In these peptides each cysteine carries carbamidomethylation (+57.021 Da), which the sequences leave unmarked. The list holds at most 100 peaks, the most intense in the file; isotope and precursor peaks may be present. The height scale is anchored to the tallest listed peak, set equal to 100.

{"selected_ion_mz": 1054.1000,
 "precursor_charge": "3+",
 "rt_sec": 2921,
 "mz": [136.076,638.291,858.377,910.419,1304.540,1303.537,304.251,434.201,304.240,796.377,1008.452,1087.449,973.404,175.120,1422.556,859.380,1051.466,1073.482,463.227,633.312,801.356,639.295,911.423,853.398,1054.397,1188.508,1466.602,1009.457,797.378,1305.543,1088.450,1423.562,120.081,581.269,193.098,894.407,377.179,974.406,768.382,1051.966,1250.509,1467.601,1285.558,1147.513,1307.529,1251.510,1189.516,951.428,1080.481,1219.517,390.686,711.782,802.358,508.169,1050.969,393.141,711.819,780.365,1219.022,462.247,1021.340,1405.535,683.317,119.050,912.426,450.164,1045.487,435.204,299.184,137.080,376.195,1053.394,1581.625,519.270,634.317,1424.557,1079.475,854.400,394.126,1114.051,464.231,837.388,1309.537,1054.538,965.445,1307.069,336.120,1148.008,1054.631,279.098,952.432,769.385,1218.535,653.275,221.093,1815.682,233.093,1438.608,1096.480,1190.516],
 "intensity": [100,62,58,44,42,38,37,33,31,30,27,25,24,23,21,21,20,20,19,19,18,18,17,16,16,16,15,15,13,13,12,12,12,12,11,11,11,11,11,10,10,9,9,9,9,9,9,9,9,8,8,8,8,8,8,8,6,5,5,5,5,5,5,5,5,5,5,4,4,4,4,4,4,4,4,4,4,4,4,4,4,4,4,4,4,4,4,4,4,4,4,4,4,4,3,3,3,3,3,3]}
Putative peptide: MRRGAYGGGYGGYDDYNGYNDGYGFGSDR [90%]
Theoretical neutral mass: 3159.2802 Da
Error: -0.6 ppm
Explained intensity: 40%
Cleavages seen: 11 of 28
Protein: Heterogeneous nuclear ribonucleoprotein H (HNRNPH1, P31943)
Measured neutral mass: 3159.278 Da
Peak assignments:
- imm F, 120.081
- imm Y, 136.076
- imm Y iso1, 137.080
- y1, 175.120
- int. GYD, 336.120
- y3, 377.179
- int. DYN, 393.141
- int. YDD, 394.126
- y4, 434.201
- y4 iso1, 435.204
- int. DYNG, 450.164
- int. DDYN, 508.169
- y5, 581.269
- y6, 638.291
- y6 iso1, 639.295
- y7, 801.356
- y7 iso1, 802.358
- y8, 858.377
- y8 iso1, 859.380
- y9, 973.404
- y9 iso1, 974.406
- y10, 1087.449
- y10 iso1, 1088.450
- y11, 1250.509
- y11 iso1, 1251.510
- y12, 1307.529

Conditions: Species: Homo sapiens. Sample details: strain: HEK293; material: cells; fraction: 12. Protein digestion was performed with trypsin. Precursors were fragmented using HCD.